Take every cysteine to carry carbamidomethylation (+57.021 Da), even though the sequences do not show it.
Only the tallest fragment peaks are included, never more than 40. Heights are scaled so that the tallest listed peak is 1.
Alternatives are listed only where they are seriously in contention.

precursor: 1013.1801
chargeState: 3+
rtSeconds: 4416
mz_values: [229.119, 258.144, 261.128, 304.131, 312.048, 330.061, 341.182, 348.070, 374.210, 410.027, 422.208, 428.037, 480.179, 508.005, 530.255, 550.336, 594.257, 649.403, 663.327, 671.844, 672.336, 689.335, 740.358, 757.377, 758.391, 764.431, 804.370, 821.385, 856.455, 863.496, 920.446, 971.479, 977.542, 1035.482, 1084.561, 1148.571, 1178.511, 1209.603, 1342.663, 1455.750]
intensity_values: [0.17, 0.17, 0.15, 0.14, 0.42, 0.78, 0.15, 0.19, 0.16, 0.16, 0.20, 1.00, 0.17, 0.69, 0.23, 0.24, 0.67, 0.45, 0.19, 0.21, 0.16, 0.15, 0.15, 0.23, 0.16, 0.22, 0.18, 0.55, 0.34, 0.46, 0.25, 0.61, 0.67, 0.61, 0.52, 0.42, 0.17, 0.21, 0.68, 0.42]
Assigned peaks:
ion	m/z
y3	422.208
y5	594.257
y7	821.385
y8	920.446
y9	1035.482
y10	1148.571
b5	550.336
b6	649.403
b7	764.431
b8	863.496
b9	977.542
b12	1342.663
b12(2+)	671.844
b13	1455.750
y2-NH3	258.144
y5-CH4SO	530.255
y6-H2O	689.335
y8-CH4SO	856.455
y9-CH4SO	971.479
y10-CH4SO	1084.561
b12-NH3(2+)	663.327
internal DL	229.119
Leading candidate: VSLIHVDVNYSDLYTGLIDVNLGDM[Oxidation]QK
Confidence: 99%
Modified residues: oxidation on M25; Chemical formula: C134H213N33O45S; Calculated mass: 3036.5114 Da; Precursor mass error: +2.3 ppm; Backbone bonds with an ion: 13 of 26; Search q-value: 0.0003; Neutral mass: 3036.518 Da

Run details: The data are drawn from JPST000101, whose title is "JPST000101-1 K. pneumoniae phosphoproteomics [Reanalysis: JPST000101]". The sample was taken from Klebsiella pneumoniae. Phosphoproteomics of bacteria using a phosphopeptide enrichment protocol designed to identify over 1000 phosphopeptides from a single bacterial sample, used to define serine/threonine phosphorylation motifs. Sample conditions: extract: phosphopeptide enrichment. Proteins were digested with trypsin. Instrument | TripleTOF 5600.